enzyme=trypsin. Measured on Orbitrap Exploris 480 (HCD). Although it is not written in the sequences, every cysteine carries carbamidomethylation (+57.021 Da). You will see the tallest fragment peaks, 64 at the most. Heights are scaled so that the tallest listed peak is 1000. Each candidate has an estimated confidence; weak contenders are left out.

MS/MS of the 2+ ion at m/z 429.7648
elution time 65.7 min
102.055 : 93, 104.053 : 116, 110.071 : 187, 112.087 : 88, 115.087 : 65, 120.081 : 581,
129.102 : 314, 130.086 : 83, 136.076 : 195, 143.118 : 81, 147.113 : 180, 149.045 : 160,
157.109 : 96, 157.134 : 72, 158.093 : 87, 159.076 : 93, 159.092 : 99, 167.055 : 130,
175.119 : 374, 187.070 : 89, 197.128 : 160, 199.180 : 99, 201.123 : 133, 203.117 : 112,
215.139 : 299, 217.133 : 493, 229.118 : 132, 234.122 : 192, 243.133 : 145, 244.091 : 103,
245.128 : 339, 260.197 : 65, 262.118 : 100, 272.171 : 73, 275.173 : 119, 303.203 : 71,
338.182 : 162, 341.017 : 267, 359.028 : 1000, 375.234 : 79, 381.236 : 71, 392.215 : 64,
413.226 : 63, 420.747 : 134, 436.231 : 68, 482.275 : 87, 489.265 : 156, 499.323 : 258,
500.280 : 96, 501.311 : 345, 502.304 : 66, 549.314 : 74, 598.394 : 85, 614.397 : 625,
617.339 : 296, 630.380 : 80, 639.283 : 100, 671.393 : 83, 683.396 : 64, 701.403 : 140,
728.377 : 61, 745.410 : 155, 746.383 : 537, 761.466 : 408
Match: PFLTKPR (very high, 98%)
Modified residues: none; Precursor mass error: +3.2 ppm; Bond coverage: 5 of 6; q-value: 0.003; Neutral mass: 857.515 Da; Peptide ends: one end was not made by the enzyme; Stretches of unproven order: T4-K5
What each peak is:
m/z 112.087: imm(R-NH3)
m/z 120.081: imm(F)
m/z 157.109: y1-H2O
m/z 158.093: y1-NH3
m/z 175.119: y1
m/z 217.133: a2
m/z 245.128: b2
m/z 272.171: y2
m/z 381.236: y6++
m/z 501.311: y4
m/z 614.397: y5
m/z 761.466: y6